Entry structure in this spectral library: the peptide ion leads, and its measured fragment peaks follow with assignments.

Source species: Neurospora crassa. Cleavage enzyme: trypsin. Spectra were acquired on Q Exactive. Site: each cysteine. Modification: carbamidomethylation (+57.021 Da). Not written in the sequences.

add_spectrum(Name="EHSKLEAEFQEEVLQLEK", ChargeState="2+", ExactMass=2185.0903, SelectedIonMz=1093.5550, peakList=[
    (101.071, 0.13, "Imm-Q"),
    (110.071, 0.22, "Imm-H"),
    (120.081, 0.14, "Imm-F"),
    (129.102, 0.40, "y1-H2O"),
    (130.086, 0.10, "y1-NH3"),
    (136.076, 0.12),
    (147.113, 0.26, "y1"),
    (175.119, 0.10),
    (201.123, 0.14),
    (213.160, 0.08, "VL internal"),
    (216.134, 0.17, "SK internal"),
    (221.103, 0.25),
    (225.098, 0.09, "HS internal"),
    (240.135, 0.14),
    (242.149, 0.26, "LQ internal"),
    (243.133, 0.09, "LE internal"),
    (249.098, 0.63, "b2-H2O"),
    (250.081, 0.09),
    (258.144, 0.27, "y2-H2O"),
    (267.109, 1.00, "b2"),
    (276.157, 0.17, "y2"),
    (296.195, 0.12),
    (311.208, 0.13),
    (336.129, 0.43, "b3-H2O"),
    (339.201, 0.10),
    (354.138, 0.27, "b3"),
    (387.153, 0.09, "QEE internal"),
    (389.239, 0.37, "y3"),
    (446.215, 0.13),
    (464.224, 0.20, "b4-H2O"),
    (482.234, 0.12, "b4"),
    (499.290, 0.12, "y4-H2O"),
    (500.273, 0.22, "y4-NH3"),
    (517.297, 0.24, "y4"),
    (559.299, 0.15),
    (577.309, 0.43, "b5-H2O"),
    (595.322, 0.21, "b5"),
    (630.383, 0.36, "y5"),
    (655.800, 0.12, "b11-H2O++"),
    (664.807, 0.09, "b11++"),
    (706.352, 0.17, "b6-H2O"),
    (720.323, 0.16, "b12-H2O++"),
    (724.365, 0.18, "b6"),
    (729.344, 0.15, "b12++"),
    (729.427, 0.14),
    (777.387, 0.17, "b7-H2O"),
    (778.858, 0.11, "b13++"),
    (795.397, 0.12, "b7"),
    (858.488, 0.09, "y7"),
    (906.432, 0.13, "b8-H2O"),
    (924.442, 0.11, "b8"),
    (987.520, 0.10, "y8"),
    (1021.538, 0.11),
    (1053.490, 0.08, "b9-H2O"),
    (1084.549, 0.15, "precursor-H2O++"),
    (1127.511, 0.15),
    (1262.656, 0.17, "y10"),
    (1297.608, 0.10),
    (1391.680, 0.10, "y11"),
    (1462.749, 0.15, "y12"),
    (1463.720, 0.08),
    (1591.781, 0.15, "y13"),
    (1592.749, 0.10),
    (1704.830, 0.09)
])
ID confidence: 0.99